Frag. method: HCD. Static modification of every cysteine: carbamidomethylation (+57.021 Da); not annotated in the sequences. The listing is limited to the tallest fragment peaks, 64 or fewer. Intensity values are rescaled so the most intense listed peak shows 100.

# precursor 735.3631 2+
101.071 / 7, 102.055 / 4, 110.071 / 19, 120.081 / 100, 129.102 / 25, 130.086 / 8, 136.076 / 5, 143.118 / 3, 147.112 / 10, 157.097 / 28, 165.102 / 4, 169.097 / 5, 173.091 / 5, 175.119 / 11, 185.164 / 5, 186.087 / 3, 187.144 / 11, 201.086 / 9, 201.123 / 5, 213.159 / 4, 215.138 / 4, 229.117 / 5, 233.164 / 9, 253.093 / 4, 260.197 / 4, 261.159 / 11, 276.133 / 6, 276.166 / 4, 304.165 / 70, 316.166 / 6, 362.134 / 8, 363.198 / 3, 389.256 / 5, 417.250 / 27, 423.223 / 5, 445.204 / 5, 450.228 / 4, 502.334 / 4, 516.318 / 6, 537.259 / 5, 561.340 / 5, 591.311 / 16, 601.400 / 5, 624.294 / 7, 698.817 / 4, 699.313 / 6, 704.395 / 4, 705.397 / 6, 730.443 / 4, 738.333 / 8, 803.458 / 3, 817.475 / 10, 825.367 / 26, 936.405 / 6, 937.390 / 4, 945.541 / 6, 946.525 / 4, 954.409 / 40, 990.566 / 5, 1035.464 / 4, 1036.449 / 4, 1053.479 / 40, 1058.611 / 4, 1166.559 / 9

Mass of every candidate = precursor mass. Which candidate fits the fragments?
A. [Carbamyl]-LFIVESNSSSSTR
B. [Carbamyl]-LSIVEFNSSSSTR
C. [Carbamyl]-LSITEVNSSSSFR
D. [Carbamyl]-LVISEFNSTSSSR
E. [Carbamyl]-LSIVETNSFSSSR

A = [Carbamyl]-LFIVESNSSSSTR.

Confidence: confident, 99%
Peak identities: [(102.055, "Imm-E"), (120.081, "Imm-F"), (129.102, "a1"), (157.097, "b1"), (175.119, "y1"), (185.164, "IV-28 internal"), (201.123, "VE-28 internal"), (213.159, "IV internal"), (229.117, "VE internal"), (233.164, "FI-28 internal"), (261.159, "FI internal"), (276.166, "y2"), (304.165, "b2"), (363.198, "y3"), (389.256, "a3"), (417.250, "b3"), (450.228, "y4"), (516.318, "b4"), (537.259, "y5"), (624.294, "y6"), (738.333, "y7"), (825.367, "y8"), (936.405, "y9-18"), (937.390, "y9-17"), (954.409, "y9"), (1035.464, "y10-18"), (1036.449, "y10-17"), (1053.479, "y10"), (1166.559, "y11")]